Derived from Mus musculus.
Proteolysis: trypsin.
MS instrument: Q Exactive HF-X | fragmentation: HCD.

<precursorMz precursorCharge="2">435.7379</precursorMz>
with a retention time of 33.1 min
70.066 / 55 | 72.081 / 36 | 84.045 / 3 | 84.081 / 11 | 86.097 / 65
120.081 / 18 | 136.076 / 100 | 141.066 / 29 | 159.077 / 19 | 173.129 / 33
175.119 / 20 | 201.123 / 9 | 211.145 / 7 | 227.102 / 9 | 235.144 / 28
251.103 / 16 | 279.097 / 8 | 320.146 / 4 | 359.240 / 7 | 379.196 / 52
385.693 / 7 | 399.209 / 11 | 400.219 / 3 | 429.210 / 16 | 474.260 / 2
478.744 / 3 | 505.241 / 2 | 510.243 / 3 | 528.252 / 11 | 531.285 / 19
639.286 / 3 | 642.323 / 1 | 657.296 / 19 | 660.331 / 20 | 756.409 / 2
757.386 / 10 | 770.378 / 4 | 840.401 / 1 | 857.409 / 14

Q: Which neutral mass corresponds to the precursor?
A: The neutral mass is 869.461 Da, from (m/z − 1.00728) × 2.

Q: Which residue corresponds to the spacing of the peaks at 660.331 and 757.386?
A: A difference of 97.055 is observed; it matches proline (P), residue mass 97.053.

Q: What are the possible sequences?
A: LPEGDALR
How sure: high

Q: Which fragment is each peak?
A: imm. P = 70.07, imm. E-H2O = 84.05, imm. L/I = 86.10, y1 = 175.12, b2 = 211.15, y3 = 359.24, y7++ = 379.20, y5 = 531.29, y6-H2O = 642.32, y6 = 660.33, y7 = 757.39
Probable second peptide in the scan: ADYVSLEEHSR [z=3] - y3 = 399.21, y4 = 528.25, y5 = 657.30, y6 = 770.38, y7 = 857.41